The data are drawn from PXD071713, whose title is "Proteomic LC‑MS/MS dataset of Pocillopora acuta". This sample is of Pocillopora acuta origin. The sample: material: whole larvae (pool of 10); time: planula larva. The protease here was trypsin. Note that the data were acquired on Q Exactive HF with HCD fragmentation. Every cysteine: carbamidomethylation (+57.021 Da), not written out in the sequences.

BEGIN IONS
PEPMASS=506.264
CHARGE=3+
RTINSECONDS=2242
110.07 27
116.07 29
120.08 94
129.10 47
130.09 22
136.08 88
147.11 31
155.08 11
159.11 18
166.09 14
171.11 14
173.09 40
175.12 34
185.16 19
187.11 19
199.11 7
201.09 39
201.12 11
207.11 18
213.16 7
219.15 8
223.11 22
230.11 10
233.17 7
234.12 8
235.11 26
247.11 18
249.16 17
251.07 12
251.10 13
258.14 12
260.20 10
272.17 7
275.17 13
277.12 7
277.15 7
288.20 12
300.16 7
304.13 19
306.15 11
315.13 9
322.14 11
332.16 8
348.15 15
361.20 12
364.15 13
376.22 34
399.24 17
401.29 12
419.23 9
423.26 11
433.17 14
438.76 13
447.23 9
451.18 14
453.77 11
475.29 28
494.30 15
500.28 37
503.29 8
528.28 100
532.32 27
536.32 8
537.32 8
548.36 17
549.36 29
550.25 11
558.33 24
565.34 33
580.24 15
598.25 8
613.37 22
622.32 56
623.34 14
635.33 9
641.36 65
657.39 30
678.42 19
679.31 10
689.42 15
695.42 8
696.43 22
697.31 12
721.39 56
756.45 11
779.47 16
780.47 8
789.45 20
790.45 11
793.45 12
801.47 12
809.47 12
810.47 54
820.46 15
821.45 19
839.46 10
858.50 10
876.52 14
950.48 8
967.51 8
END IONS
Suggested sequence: VSYAEFVVM(ox)VTQK [99%]
Mods: oxidation on M9 | Formula: C69H109N15O21S | Monoisotopic mass: 1515.7643 Da | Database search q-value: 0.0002 | Observed mass: 1515.770 Da
Matched peaks: 120.08 -> Imm-F | 129.10 -> y1-H2O | 130.09 -> y1-NH3 | 136.08 -> Imm-Y | 147.11 -> y1 | 159.11 -> a2 | 187.11 -> b2 | 258.14 -> y2-NH3 | 275.17 -> y2 | 304.13 -> int. SYA-H2O | 322.14 -> int. SYA | 332.16 -> b3-H2O | 348.15 -> int. AEF | 361.20 -> y6++ | 364.15 -> int. YAE | 376.22 -> y3 | 447.23 -> int. AEFV | 451.18 -> int. SYAE | 475.29 -> y4 | 550.25 -> b5 | 558.33 -> y5-CH4SO | 622.32 -> y5 | 657.39 -> y6-CH4SO | 679.31 -> b6-H2O | 721.39 -> y6 | 820.46 -> y7 | 967.51 -> y8
Probable co-eluting peptide: RIEELPTIAAYLK (3+), giving 260.20 -> y2 | 399.24 -> b3 | 423.26 -> y3 | 494.30 -> y4 | 528.28 -> b4 | 565.34 -> y5 | 641.36 -> b5 | 678.42 -> y6 | 839.46 -> b7 | 876.52 -> y8